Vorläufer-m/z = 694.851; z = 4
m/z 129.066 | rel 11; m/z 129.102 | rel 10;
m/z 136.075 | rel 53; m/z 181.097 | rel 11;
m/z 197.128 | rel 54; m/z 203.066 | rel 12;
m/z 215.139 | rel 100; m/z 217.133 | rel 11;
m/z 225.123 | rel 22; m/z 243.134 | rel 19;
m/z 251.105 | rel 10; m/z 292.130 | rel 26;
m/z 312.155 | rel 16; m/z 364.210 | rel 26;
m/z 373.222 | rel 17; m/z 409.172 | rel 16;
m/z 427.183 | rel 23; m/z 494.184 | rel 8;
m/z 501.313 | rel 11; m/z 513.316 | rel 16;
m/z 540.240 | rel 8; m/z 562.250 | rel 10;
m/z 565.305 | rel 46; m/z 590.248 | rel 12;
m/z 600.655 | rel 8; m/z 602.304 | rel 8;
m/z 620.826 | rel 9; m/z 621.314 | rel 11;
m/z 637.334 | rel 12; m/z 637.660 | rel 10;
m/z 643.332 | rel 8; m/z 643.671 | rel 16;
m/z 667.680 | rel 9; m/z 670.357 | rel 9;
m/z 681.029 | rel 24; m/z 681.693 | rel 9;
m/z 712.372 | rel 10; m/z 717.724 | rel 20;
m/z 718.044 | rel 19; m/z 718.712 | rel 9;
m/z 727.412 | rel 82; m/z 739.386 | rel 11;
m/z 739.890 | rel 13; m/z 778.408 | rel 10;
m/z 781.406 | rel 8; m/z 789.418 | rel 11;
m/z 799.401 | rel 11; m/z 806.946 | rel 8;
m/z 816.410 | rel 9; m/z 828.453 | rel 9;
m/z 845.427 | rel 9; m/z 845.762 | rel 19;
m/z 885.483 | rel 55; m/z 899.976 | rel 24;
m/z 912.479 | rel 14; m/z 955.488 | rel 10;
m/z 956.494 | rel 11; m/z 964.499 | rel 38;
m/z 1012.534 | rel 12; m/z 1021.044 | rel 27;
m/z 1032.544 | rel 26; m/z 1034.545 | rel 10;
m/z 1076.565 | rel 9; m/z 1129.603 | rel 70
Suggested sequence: EISDYQLEADKLNQPFGTPEKPTR, very high, 99%
Mods: none
Calculated monoisotopic mass: 2775.3715 Da
Bond coverage: 13 of 23
From protein: Multi-pass transmembrane protein (TGME49_267620, A0A125YH16)
Residues: 295-318
Matched peaks:
136.075  imm Y
203.066  internal SD
215.139  a2
225.123  b2-18
243.134  b2
292.130  internal YQ
312.155  b3-18
364.210  y6(2+)
373.222  y3
427.183  b4-18
501.313  y4
565.305  y10(2+)
590.248  b5-18
620.826  y11-17(2+)
643.332  y17(3+)
643.671  y17(3+) M+1
681.029  y18(3+)
727.412  y6
806.946  y14(2+)
816.410  y21(3+)
828.453  y7
845.427  y22(3+)
845.762  y22(3+) M+1
885.483  y8
899.976  y16(2+)
955.488  y17-18(2+)
964.499  y17(2+)
1012.534  y18-17(2+)
1021.044  y18(2+)
1032.544  y9
1076.565  y19-17(2+)
1129.603  y10

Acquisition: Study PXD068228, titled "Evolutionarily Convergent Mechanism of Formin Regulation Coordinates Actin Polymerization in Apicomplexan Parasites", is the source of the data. Biological source: Toxoplasma gondii ME49. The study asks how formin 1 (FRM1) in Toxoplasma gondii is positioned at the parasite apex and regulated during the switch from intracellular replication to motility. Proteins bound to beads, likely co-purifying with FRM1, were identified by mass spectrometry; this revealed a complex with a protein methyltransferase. Sample conditions: strain: ME49; extract: in-gel tryptic digest. Proteins were cut into peptides with trypsin. These spectra were measured on Orbitrap Eclipse.